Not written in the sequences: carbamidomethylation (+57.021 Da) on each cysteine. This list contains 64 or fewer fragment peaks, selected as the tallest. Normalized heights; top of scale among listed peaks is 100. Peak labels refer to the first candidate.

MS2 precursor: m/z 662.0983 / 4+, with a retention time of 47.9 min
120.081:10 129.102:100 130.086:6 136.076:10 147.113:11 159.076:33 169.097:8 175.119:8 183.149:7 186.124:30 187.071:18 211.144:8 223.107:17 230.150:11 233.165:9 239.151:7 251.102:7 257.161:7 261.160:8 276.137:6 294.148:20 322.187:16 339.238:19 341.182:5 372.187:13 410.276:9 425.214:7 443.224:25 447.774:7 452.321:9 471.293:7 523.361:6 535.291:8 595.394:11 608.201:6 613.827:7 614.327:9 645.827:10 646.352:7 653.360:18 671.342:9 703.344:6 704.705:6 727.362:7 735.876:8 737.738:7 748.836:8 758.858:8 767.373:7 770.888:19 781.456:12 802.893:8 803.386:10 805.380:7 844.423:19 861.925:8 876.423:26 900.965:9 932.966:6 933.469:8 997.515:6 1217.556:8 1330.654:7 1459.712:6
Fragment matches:
- y1, 147.113
- y2, 294.148
- y4, 535.291
- y11^2+, 645.827
- y12^2+, 703.344
- y13^2+, 767.373
- y14^2+, 802.893
- y15^2+, 876.423
- y16^2+, 932.966
- b2, 187.071
- b4, 372.187
- b5, 443.224
- b7, 653.360
- b8, 781.456
- b8^3+, 261.160
- b9^2+, 447.774
- y1-H2O, 129.102
- y1-NH3, 130.086
- y2-CH4SO, 230.150
- y2-H2O, 276.137
- y4-CH4SO, 471.293
- y11-CH4SO^2+, 613.827
- y12-CH4SO^2+, 671.342
- y13-NH3^2+, 758.858
- y14-CH4SO^2+, 770.888
- y15-CH4SO^2+, 844.423
- y16-CH4SO^2+, 900.965
- b5-H2O, 425.214
- a2, 159.076
- internal-AGK, 257.161
- internal-PLK, 339.238
- internal-KAPL, 410.276
- internal-PLKI, 452.321
- imm F, 120.081
- y11-CH4SO^2+ iso1, 614.327
- y16^2+ iso1, 933.469
Assignment: DAGKAPLKIFAQDGEGQRIDIQM[+15.9949]K
Confidence in the match: almost certain
Mass error: -0.1 ppm
Matched intensity: 67%
Source protein: Filamin-B (FLNB, O75369)
Residues the ladder does not order: D1-A2, G3-K4, P6-L7, G14-D20, I21-Q22

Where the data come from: The sample comes from Homo sapiens. Sample conditions: clinical group: histologically normal; time: fetal; material: ovary; extract: basic reversed-phase peptide fractionation; method: basic reversed-phase fractionation, LTQ Orbitrap Elite; fraction: 20. Digestion protease: trypsin. Precursor fragmentation: HCD.